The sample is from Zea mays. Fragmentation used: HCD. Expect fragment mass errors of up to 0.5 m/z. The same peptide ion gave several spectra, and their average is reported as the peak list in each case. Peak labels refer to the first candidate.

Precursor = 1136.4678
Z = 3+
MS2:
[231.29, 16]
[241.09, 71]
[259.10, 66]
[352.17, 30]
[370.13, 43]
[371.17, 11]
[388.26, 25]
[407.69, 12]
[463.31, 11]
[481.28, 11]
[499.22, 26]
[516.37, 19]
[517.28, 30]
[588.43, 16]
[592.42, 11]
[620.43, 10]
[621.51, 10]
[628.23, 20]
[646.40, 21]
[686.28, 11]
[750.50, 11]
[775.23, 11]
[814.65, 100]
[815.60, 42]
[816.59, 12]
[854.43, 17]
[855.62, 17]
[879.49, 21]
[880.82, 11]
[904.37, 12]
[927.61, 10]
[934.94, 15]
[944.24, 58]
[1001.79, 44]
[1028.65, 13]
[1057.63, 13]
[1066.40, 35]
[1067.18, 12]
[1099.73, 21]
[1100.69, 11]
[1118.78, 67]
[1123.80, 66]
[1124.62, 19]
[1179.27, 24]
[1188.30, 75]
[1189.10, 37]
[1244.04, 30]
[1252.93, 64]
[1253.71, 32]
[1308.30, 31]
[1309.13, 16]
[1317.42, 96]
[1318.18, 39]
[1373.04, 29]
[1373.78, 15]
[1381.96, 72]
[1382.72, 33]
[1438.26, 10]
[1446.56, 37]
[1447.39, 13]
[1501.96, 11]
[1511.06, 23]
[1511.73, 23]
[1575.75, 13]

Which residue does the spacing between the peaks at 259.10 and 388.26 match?
The spacing comes out at 129.16. That corresponds to glutamate (E), residue mass 129.04.

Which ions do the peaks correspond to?
y5: 588.43
y7 +PE: 814.65
y8 +I: 927.61
y9 +T: 1028.65
y10 +A: 1099.73
y12++ +RD: 686.28
y13++ +E: 750.50
y15++ +EE: 879.49
y16++ +E: 944.24
y17++ +D: 1001.79
y18++ +E: 1066.40
y19++ +D: 1123.80
y20++ +E: 1188.30
y21++ +E: 1252.93
y22++ +E: 1317.42
y23++ +E: 1381.96
y24++ +E: 1446.56
y25++ +E: 1511.06
b2 +EE: 259.10
b3 +E: 388.26
b4 +E: 517.28
b5 +E: 646.40
b6 +E: 775.23
b7 +E: 904.37
y20-H2O++: 1179.27
b2-H2O: 241.09
b3-H2O: 370.13
b4-H2O: 499.22
b5-H2O: 628.23
a2: 231.29
b3-H2O M+1: 371.17
y7 M+1: 815.60
y10 M+1: 1100.69

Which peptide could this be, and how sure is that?
EEEEEEEEEDEDEEEERDATIPEVVTNR (99%)

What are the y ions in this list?
y5, y7, y8, y9, y10, y12, y13, y15, y16, y17, y18, y19, y20, y21, y22, y23, y24 and y25.

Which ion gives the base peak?
The ion y7 gives the peak at m/z 814.65; it corresponds to the last 7 residues (PEVVTNR), charge 1+.